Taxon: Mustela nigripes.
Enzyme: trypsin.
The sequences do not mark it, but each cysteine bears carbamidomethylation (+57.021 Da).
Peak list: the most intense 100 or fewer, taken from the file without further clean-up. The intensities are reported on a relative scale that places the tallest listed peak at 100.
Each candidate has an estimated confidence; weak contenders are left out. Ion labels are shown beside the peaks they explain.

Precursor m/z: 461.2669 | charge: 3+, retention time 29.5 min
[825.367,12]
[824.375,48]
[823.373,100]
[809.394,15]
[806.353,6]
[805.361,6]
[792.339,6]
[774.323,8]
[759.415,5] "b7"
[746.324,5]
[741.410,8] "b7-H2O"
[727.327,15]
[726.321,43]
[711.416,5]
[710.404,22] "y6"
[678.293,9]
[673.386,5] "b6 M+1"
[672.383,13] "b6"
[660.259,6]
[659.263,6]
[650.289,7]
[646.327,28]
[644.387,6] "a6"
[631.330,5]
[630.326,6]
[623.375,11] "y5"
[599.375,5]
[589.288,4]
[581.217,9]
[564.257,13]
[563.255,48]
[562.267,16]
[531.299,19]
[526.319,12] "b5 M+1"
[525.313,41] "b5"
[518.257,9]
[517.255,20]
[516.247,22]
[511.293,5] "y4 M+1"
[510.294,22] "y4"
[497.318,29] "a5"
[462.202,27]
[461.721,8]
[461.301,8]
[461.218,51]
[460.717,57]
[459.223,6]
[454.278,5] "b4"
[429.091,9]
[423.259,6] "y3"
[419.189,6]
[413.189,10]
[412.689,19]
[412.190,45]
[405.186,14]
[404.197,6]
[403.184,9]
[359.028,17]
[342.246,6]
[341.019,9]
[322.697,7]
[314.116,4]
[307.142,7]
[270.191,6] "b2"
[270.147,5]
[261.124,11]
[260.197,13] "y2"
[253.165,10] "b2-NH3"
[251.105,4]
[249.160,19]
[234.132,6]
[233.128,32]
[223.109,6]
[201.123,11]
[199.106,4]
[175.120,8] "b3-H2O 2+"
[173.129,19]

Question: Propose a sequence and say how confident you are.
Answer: LRPSAFSLSYIK 0.99

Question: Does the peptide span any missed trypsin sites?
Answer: No, none.

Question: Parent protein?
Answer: Ornithine decarboxylase antizyme 3 (OAZ3, A0A8U0MD08, Mustela putorius), residues 6 to 17.

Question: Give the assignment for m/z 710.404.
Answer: The m/z 710.404 peak is y6, meaning the last 6 residues (SLSYIK), charge 1+.